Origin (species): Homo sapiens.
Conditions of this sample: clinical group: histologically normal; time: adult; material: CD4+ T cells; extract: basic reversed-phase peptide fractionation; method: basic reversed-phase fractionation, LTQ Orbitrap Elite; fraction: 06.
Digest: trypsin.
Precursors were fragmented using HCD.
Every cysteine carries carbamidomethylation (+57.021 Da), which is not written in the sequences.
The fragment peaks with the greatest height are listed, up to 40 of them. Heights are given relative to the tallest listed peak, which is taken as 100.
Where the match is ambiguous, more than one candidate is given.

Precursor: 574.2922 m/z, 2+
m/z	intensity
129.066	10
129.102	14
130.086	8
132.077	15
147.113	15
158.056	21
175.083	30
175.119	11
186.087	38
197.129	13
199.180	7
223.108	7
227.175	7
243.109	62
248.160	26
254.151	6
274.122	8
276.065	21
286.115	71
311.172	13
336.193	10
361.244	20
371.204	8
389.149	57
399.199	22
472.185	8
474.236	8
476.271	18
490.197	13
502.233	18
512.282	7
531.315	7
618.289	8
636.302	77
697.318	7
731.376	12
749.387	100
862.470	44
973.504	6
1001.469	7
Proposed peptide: [+43.0058]-GGQILCDLTK
ID confidence: very high, 99%
Alternatives: none in contention
Mass error: -0.4 ppm
Share of listed intensity explained: 76%
Bonds covered: 8 of 9
Order taken from the database: G1-G2
Peak labels: y1-H2O (129.10), y1-NH3 (130.09), y1 (147.11), b2 (158.06), int(GQ) (186.09), int(IL-CO) (199.18), int(IL) (227.18), y2 (248.16), int(LC) (274.12), int(CD) (276.07), b3 (286.12), y3 (361.24), a4 (371.20), int(LCD) (389.15), b4 (399.20), y4 (476.27), int(CDLT) (490.20), int(ILCD) (502.23), b5 (512.28), y5-H2O (618.29), y5 (636.30), y6-H2O (731.38), y6 (749.39), y7 (862.47), y8-NH3 (973.50), b9 (1001.47)